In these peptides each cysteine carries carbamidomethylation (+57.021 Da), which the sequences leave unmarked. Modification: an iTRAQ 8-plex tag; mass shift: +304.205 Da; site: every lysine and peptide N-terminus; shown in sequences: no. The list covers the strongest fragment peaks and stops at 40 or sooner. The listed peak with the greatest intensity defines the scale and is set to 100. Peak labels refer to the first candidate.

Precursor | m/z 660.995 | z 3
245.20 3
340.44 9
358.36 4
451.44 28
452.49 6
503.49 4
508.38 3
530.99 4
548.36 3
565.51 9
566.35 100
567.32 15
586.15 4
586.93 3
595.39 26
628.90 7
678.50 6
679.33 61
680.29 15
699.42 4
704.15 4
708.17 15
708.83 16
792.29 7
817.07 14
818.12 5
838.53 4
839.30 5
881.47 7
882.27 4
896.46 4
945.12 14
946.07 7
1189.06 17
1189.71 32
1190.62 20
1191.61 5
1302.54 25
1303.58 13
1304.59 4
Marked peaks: y3 +WM(ox)V (451.44), y4 +D (566.35), b2 +EM (565.51), b7 2+ (530.99), b10 2+ +QVQ (708.83), y4-H2O (548.36), b8-H2O 2+ (586.15), y3 iso1 (452.49), y4 iso1 (567.32)
Putative peptide: EMEPLVGQVQDWM(ox)V
Estimated confidence: less likely, 20%
Lower-ranked matches: EMEPLVGQVQDW(ox)MV (less likely, 5%); something unlisted (more likely than not, 75%)
Neutral mass: 1979.963 Da

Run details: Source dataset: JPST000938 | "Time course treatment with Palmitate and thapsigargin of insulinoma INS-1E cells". Source organism: Rattus rattus. Sample conditions: material: INS-1E insulinoma cells; strain: INS-1E. Digestion: trypsin. Instrument: LTQ Orbitrap Velos; fragmentation: CID. Expect fragment mass errors of up to 0.5 m/z.